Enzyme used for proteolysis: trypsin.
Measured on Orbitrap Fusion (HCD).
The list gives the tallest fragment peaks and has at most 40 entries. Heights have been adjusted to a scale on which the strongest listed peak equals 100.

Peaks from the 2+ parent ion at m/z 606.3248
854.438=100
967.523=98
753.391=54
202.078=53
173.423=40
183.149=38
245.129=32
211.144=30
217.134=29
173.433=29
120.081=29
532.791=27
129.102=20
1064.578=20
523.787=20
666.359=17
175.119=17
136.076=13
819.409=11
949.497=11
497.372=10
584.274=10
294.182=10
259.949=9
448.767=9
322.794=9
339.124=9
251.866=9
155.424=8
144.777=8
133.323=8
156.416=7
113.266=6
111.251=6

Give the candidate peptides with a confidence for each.
FPLTSSQYLR (0.99)

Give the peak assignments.
120.081 (immonium F) | 136.076 (immonium Y) | 175.119 (y1+) | 183.149 (internal PL-CO) | 211.144 (internal PL) | 217.134 (a2+) | 245.129 (b2+) | 523.787 (y9-H2O++) | 532.791 (y9++) | 666.359 (y5+) | 753.391 (y6+) | 854.438 (y7+) | 967.523 (y8+) | 1064.578 (y9+)

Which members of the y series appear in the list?
y1, y5, y6, y7, y8 and y9.

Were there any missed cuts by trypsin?
No, none.

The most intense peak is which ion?
m/z 854.438 = y7+; the last 7 residues (TSSQYLR), charge 1+.

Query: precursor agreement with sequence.
Compared with the calculated m/z (606.3246), the error amounts to +0.3 ppm.